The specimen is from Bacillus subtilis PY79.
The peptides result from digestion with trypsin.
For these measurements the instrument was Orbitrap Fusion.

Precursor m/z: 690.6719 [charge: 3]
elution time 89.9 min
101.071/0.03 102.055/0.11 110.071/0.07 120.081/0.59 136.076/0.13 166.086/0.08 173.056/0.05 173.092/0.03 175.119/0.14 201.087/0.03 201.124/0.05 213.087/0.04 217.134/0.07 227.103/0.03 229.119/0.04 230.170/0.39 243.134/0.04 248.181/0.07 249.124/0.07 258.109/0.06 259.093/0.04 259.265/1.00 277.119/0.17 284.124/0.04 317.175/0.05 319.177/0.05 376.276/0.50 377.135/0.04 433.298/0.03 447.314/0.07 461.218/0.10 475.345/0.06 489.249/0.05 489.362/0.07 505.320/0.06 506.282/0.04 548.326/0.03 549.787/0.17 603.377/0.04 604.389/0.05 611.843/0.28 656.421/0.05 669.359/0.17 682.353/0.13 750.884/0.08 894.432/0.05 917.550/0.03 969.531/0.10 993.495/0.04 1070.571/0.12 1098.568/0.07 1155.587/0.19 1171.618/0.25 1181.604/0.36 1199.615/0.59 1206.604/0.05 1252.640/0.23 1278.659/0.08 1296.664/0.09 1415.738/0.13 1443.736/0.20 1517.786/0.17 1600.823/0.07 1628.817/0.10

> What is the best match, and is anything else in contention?
1. (tmt)-DRPIEEETPFGQFEF, probability 0.99

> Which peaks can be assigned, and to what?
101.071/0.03 [Q immonium] 102.055/0.11 [E immonium] 110.071/0.07 [unknown] 120.081/0.59 [F immonium] 136.076/0.13 [unknown] 166.086/0.08 [y1] 173.056/0.05 [unknown] 173.092/0.03 [unknown] 175.119/0.14 [unknown] 201.087/0.03 [unknown] 201.124/0.05 [unknown] 213.087/0.04 [unknown] 217.134/0.07 [unknown] 227.103/0.03 [unknown] 229.119/0.04 [unknown] 230.170/0.39 [cleaved tag] 243.134/0.04 [unknown] 248.181/0.07 [unknown] 249.124/0.07 [unknown] 258.109/0.06 [unknown] 259.093/0.04 [unknown] 259.265/1.00 [unknown] 277.119/0.17 [y2-18] 284.124/0.04 [unknown] 317.175/0.05 [unknown] 319.177/0.05 [unknown] 376.276/0.50 [unknown] 377.135/0.04 [unknown] 433.298/0.03 [unknown] 447.314/0.07 [unknown] 461.218/0.10 [unknown] 475.345/0.06 [unknown] 489.249/0.05 [unknown] 489.362/0.07 [unknown] 505.320/0.06 [unknown] 506.282/0.04 [unknown] 548.326/0.03 [unknown] 549.787/0.17 [b7^2] 603.377/0.04 [unknown] 604.389/0.05 [unknown] 611.843/0.28 [unknown] 656.421/0.05 [unknown] 669.359/0.17 [unknown] 682.353/0.13 [unknown] 750.884/0.08 [b11^2] 894.432/0.05 [unknown] 917.550/0.03 [unknown] 969.531/0.10 [b6] 993.495/0.04 [unknown] 1070.571/0.12 [a7] 1098.568/0.07 [b7] 1155.587/0.19 [unknown] 1171.618/0.25 [a8] 1181.604/0.36 [b8-18] 1199.615/0.59 [b8] 1206.604/0.05 [unknown] 1252.640/0.23 [unknown] 1278.659/0.08 [b9-18] 1296.664/0.09 [b9] 1415.738/0.13 [a10] 1443.736/0.20 [b10] 1517.786/0.17 [unknown] 1600.823/0.07 [a12] 1628.817/0.10 [b12]